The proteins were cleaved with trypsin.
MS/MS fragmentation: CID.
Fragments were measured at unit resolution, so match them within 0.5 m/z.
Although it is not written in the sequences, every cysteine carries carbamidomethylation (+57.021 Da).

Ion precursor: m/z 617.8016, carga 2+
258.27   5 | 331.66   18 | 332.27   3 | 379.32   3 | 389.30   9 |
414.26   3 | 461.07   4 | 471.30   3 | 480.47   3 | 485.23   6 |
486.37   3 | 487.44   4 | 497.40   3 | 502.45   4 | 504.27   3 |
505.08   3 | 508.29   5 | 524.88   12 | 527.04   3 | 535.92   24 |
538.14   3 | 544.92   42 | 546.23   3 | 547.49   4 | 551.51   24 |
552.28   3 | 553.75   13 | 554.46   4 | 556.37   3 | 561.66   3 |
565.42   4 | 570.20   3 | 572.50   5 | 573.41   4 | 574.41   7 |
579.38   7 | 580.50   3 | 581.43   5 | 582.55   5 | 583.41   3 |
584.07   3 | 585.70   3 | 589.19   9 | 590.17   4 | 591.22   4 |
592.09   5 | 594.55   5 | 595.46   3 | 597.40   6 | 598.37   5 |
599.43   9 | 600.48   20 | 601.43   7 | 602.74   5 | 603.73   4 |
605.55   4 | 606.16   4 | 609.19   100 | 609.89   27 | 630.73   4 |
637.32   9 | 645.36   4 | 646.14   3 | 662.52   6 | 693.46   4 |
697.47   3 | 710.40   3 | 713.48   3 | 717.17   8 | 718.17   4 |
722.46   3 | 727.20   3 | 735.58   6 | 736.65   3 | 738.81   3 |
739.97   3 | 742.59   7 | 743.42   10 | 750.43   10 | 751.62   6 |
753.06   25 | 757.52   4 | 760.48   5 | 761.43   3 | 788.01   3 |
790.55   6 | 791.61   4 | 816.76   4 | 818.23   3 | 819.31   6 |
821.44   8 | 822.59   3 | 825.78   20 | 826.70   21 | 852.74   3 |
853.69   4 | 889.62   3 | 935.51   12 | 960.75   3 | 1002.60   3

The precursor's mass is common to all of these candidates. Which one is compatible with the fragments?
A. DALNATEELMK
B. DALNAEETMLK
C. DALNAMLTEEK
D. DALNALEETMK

DALNALEETMK, candidate D. Matched ions (b and y): 6 for A, 7 for B, 6 for C and 11 for D.

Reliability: confident, 99%
Fragment ions: prec-H2O^2+ = 609.19, y10-H2O^2+ = 551.51, y8 = 935.51, y9^2+ = 524.88, y6 = 750.43, y5 = 637.32, y7 = 821.44, b5 = 485.23, y4 = 508.29, y7 iso1 = 822.59, b7-NH3 = 710.40, y3 = 379.32, b4 = 414.26